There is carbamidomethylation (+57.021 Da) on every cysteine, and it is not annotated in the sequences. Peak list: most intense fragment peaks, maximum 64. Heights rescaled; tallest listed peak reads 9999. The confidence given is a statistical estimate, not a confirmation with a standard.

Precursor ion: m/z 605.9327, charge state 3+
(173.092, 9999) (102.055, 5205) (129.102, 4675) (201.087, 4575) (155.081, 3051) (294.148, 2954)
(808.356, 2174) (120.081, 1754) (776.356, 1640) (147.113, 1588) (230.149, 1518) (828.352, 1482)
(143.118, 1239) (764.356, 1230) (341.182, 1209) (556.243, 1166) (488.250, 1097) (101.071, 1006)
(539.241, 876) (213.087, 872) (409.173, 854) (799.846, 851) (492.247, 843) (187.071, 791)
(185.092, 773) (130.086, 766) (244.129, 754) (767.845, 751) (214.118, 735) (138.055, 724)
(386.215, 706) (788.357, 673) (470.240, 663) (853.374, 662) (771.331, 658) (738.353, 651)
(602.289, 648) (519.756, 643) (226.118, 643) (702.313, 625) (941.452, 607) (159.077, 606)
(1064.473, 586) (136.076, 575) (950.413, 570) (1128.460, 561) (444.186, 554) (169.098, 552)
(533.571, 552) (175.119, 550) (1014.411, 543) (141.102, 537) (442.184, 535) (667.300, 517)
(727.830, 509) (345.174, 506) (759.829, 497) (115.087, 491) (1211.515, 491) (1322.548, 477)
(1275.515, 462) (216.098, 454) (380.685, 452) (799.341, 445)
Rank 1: AEPDKFNGEGSQFDM[Oxidation]K, probability 99%
Mods: oxidation on M15 | Error: -1.0 ppm | Bond coverage: 12 of 15 | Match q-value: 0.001 | Species: Chlorella vulgaris | Peptide ends: one end was not made by the enzyme | Residues the ladder does not order: A1-E2, G8-E9, S11-Q12
Explained peaks: 147.113 (y1); 294.148 (y2); 409.173 (y3); 556.243 (y4); 771.331 (y6); 828.352 (y7); 1014.411 (y9); 1128.460 (y10); 1275.515 (y11); 702.313 (y12^2); 759.829 (y13^2); 808.356 (y14^2); 539.241 (y14^3); 201.087 (b2); 129.102 (y1-H2O); 130.086 (y1-NH3); 230.149 (y2-CH4SO); 345.174 (y3-CH4SO); 492.247 (y4-CH4SO); 764.356 (y7-CH4SO); 950.413 (y9-CH4SO); 727.830 (y13-CH4SO^2); 776.356 (y14-CH4SO^2); 799.341 (y14-H2O^2); 799.846 (y14-NH3^2); 173.092 (a2); 159.077 (internal GE-CO); 185.092 (internal PD-CO); 187.071 (internal GE); 213.087 (internal PD); 216.098 (internal SQ); 244.129 (internal DK); 341.182 (internal PDK); 488.250 (internal PDKF); 602.289 (internal PDKFN); 101.071 (Imm-Q); 102.055 (Imm-E); 120.081 (Imm-F)

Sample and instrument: Organism(s): Chlorella vulgaris. Cleavage enzyme: trypsin. MS instrument: Q Exactive | fragmentation: HCD.